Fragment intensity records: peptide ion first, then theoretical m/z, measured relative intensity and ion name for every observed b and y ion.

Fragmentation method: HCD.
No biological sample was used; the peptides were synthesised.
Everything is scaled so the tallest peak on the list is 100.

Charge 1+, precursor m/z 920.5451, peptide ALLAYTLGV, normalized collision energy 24
369.2496 28 b4
532.3130 66 b5
552.3028 30 y5
633.3607 89 b6
746.4447 100 b7
803.4662 78 b8

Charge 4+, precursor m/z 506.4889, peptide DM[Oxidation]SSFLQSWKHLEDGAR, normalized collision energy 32
175.1190 20 y1
263.0696 37 b2
303.1775 53 y3
330.6692 5 y6++
350.1017 6 b3
371.1930 5 y9+++
399.1987 27 y7++
400.2036 12 y10+++
418.2045 39 y4
437.1337 4 b4
442.8898 7 y11+++
463.2462 30 y8++
480.5845 26 y12+++
529.6073 30 y13+++
547.2471 47 y5
556.2858 24 y9++
558.6180 32 y14+++
584.2021 6 b5
587.6287 45 y15+++
599.8018 100 y10++
660.3311 42 y6
663.8311 53 y11++
720.3731 57 y12++
793.9073 19 y13++
797.3900 54 y7
837.4233 6 y14++
925.4850 15 y8
1111.5643 3 y9
1198.5963 3 y10

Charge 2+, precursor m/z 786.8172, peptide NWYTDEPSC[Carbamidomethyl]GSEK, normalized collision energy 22
301.1295 73 b2
420.2089 7 y4
464.1928 36 b3
565.2405 12 b4
729.7957 17 y12++
764.3243 57 y7
809.3101 17 b6
893.3669 19 y8
1008.3939 40 y9
1109.4415 91 y10
1272.5049 100 y11

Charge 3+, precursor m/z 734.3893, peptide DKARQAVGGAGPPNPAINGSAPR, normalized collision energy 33
175.1190 100 y1
244.1292 4 b2
272.1717 6 y2
343.2088 9 y3
441.7432 17 y9++
442.2408 8 b9++
487.2623 10 y5
506.2701 14 b11++
547.2911 5 y11++
554.7965 15 b12++
595.8174 49 y12++
601.3052 29 y6
670.3631 6 b6
714.3893 38 y7
769.4315 7 b7
785.4265 11 y8
800.9313 78 b17++
801.9210 18 y18++
882.4792 85 y9
883.4744 39 b9
954.5115 16 b10
979.5194 8 y21++
996.5221 9 y10
1011.5330 55 b11
1093.5748 42 y11
1190.6277 7 y12
1319.6815 8 b14

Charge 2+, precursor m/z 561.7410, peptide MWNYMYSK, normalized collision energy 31
147.1128 5 y1
234.1448 19 y2
318.1271 24 b2
397.2082 27 y3
432.1700 8 b3
496.2207 4 y7++
528.2487 20 y4
595.2333 2 b4
691.3120 22 y5
805.3549 100 y6
991.4342 58 y7

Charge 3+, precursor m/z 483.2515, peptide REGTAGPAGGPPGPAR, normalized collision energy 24
175.1190 2 y1
249.1452 3 y5++
286.6430 4 b6++
297.6715 100 y6++
326.1823 10 y7++
335.1694 28 b7++
343.2088 2 y3
354.6930 6 y8++
370.6879 32 b8++
399.1987 23 b9++
400.2303 17 y4
427.7094 31 b10++
438.7379 26 y10++
467.2487 8 y11++
476.2358 5 b11++
497.2831 62 y5
515.2573 10 b5
553.2729 2 b13++
572.2787 87 b6
594.3358 57 y6
637.3178 2 b15++
651.3573 25 y7
708.3787 63 y8
740.3686 19 b8
779.4158 17 y9
797.3900 15 b9
854.4115 55 b10

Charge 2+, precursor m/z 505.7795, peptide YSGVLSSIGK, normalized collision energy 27
147.1128 3 y1
204.1343 11 y2
251.1026 47 b2
302.6869 1 y6++
308.1241 13 b3
317.2183 5 y3
352.2211 1 y7++
380.7318 1 y8++
404.2504 8 y4
407.1925 10 b4
424.2478 1 y9++
491.2824 29 y5
520.2766 2 b5
604.3665 66 y6
607.3086 1 b6
694.3406 1 b7
703.4349 10 y7
760.4564 100 y8
847.4883 61 y9
864.4462 1 b9

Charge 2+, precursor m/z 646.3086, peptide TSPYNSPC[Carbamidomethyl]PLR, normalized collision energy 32
175.1190 25 y1
189.0870 13 b2
321.6732 3 y5++
385.2558 13 y3
545.2864 6 y4
552.2687 100 y9++
563.2460 2 b5
595.7848 7 y10++
642.3392 76 y5
729.3712 42 y6
843.4141 76 y7
1006.4775 30 y8
1103.5303 28 y9

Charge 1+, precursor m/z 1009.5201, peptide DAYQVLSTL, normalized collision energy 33
187.0713 12 b2
233.1496 6 y2
320.1816 3 y3
350.1347 78 b3
478.1932 100 b4
532.3341 2 y5
577.2617 63 b5
690.3457 6 b6

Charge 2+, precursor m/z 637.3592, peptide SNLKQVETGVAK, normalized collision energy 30
147.1128 28 y1
202.0822 100 b2
218.1499 53 y2
315.1663 30 b3
317.2183 6 y3
374.2398 13 y4
400.2191 1 b7++
443.2613 8 b4
450.7429 1 b8++
475.2875 29 y5
479.2536 5 b9++
480.2797 37 y9++
528.7878 4 b10++
536.8217 32 y10++
571.3198 20 b5
593.8431 10 y11++
604.3301 28 y6
670.3882 12 b6
703.3985 49 y7
799.4308 10 b7
831.4570 98 y8
900.4785 3 b8
957.5000 16 b9
959.5520 52 y9
1056.5684 11 b10
1072.6361 10 y10
1127.6055 8 b11

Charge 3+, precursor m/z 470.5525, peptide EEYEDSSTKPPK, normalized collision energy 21
147.1128 8 y1
259.0925 9 b2
372.7162 25 y7++
430.2296 79 y8++
494.7509 73 y9++
576.2826 100 y10++
640.8039 9 y11++

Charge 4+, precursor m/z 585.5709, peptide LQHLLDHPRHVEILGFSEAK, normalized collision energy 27
147.1128 7 y1
218.1499 11 y2
242.1499 11 b2
291.1501 5 y5++
347.1925 5 y3
376.2029 11 y7++
379.2088 9 b3
434.2245 21 y4
492.2929 7 b4
492.6004 5 b12+++
494.9403 4 y13+++
530.2950 4 b13+++
581.2930 20 y5
605.3770 9 b5
624.3414 7 b10++
638.3144 100 y6
673.8757 4 b11++
700.0446 5 y18+++
738.3969 46 b12++
741.9068 9 y13++
751.3985 23 y7
794.9390 45 b13++
864.4825 8 y8
867.9497 4 y15++